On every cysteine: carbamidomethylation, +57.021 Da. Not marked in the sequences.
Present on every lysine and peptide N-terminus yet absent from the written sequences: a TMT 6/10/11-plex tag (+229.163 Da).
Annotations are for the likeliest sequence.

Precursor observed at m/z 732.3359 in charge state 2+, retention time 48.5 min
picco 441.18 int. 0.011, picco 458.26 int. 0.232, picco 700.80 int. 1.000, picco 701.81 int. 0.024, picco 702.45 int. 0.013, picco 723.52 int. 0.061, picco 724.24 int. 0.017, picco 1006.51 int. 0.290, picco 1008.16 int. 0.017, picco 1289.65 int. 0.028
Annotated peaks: y4 (458.26) | b7 (1006.51) | b10 +PAD (1289.65) | y4-NH3 (441.18) | prec-H2O(2+) (723.52)
Leading candidate: EAENSMDPADR (tentative)

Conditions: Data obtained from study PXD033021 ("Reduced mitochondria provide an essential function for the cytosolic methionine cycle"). Origin (species): Paratrimastix pyriformis. Experimental condition: material: cells; tmt channels: differential centrifugation subcellular fractions (LOPIT). Peptides were generated by digestion with trypsin. Instrument: Orbitrap Fusion (fragmentation by CID). Fragments were measured at unit resolution, so match them within 0.5 m/z.